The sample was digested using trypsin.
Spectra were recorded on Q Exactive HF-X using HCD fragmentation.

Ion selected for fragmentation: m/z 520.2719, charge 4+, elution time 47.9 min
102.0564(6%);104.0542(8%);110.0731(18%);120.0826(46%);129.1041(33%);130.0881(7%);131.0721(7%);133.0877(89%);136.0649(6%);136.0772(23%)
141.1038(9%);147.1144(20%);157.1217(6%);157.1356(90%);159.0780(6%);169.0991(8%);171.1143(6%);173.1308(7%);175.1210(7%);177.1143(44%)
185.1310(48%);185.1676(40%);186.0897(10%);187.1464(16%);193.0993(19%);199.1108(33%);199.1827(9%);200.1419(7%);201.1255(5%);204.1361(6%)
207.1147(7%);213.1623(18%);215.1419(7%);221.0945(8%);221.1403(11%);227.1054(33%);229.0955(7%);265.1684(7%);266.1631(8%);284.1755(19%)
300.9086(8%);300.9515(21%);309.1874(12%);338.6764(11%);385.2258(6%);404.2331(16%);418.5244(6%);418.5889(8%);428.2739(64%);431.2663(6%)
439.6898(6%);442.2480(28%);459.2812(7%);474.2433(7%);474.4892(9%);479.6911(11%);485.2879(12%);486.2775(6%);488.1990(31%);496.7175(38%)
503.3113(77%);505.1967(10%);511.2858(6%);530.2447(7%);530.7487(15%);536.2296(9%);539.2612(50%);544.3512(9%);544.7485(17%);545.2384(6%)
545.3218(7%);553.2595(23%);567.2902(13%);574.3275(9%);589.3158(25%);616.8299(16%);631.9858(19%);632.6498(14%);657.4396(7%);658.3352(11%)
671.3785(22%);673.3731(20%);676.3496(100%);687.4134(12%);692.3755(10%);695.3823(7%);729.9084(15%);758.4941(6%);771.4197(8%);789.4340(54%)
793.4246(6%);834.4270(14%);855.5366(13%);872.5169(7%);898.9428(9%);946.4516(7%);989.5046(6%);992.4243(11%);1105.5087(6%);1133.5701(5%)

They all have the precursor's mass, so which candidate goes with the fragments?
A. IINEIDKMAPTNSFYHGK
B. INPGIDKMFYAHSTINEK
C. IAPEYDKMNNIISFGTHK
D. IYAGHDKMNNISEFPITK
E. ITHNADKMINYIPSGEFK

Answer: C

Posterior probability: 99%
Fragment ions:
147.11 → y1
284.18 → y2
385.23 → y3
442.25 → y4
589.32 → y5
676.35 → y6
338.68 → y6++
789.43 → y7
695.38 → y12++
834.43 → y14++
898.94 → y15++
631.99 → y16+++
474.24 → y16++++
185.13 → b2
129.10 → y1-H2O
130.09 → y1-NH3
266.16 → y2-H2O
658.34 → y6-H2O
771.42 → y7-H2O
157.14 → a2
505.20 → internal PEYD
102.06 → immonium E
104.05 → immonium M
110.07 → immonium H
120.08 → immonium F
136.08 → immonium Y